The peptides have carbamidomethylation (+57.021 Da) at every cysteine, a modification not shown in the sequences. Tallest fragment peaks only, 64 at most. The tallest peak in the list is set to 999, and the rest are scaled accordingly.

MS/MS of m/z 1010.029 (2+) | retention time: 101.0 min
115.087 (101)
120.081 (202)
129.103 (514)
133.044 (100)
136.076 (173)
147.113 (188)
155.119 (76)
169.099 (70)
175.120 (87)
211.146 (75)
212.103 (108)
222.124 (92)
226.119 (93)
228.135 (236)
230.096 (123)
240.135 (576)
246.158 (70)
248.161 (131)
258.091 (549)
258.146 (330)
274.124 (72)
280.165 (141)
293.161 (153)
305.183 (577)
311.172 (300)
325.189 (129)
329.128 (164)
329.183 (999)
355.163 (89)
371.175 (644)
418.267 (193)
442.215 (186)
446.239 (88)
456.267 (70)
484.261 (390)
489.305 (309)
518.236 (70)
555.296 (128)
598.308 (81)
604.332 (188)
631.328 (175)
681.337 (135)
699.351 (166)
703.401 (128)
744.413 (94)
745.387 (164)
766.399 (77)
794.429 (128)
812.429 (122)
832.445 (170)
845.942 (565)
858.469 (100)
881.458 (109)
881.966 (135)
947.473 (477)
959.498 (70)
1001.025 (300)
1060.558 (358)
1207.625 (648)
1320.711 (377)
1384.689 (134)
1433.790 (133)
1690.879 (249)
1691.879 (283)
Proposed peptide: EKAPCIIFIDEVDAIGTK (99%)
Calculated mass: 2018.0394 Da
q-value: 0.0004
Protein: AAA+ ATPase domain-containing protein (AXG93_862s1010, A0A176WJA4)
Species: Marchantia polymorpha
Precursor neutral mass: 2018.043 Da
Fragment matches:
  120.08 F immonium
  129.10 y1-H2O
  133.04 C(cam) immonium
  147.11 y1
  169.10 AP internal
  230.10 PC-CO internal
  240.14 b2-H2O
  248.16 y2
  258.09 PC internal
  258.15 b2
  274.12 CI internal
  305.18 y3
  311.17 b3-H2O
  329.13 APC internal
  329.18 b3
  371.18 PCI internal
  418.27 y4
  442.22 APCI internal
  484.26 PCII internal
  489.31 y5
  604.33 y6
  631.33 PCIIF internal
  681.34 b6-H2O
  699.35 b6
  703.40 y7
  744.41 PCIIFI internal
  794.43 b7-H2O
  812.43 b7
  832.45 y8
  845.94 y15++
  881.46 y16++
  881.97 y16++ M+1
  947.47 y9
  959.50 b8
  1001.03 precursor-H2O++
  1060.56 y10
  1207.63 y11
  1320.71 y12
  1433.79 y13
  1690.88 y15
  1691.88 y15 M+1
Further peaks fit a co-eluting peptide: AAESLADPQEYPNLFPDWQLALDAEAR [z=3] - y1 175.12, y2 246.16, y4 446.24, y7 745.39, y8 858.47, y12 1384.69

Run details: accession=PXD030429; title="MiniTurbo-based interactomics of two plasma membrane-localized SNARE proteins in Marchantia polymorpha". The sample analysed here came from Marchantia polymorpha. The study sets up miniTurbo-based proximity biotin labelling in the liverwort Marchantia polymorpha, using the plasma membrane SNARE proteins MpSYP12A and MpSYP13B as baits. Streptavidin pulldowns are compared with a Myc co-immunoprecipitation approach to identify candidate interactors of each SNARE. The protease here was trypsin. Fragmentation was carried out by HCD, with Q Exactive as the instrument.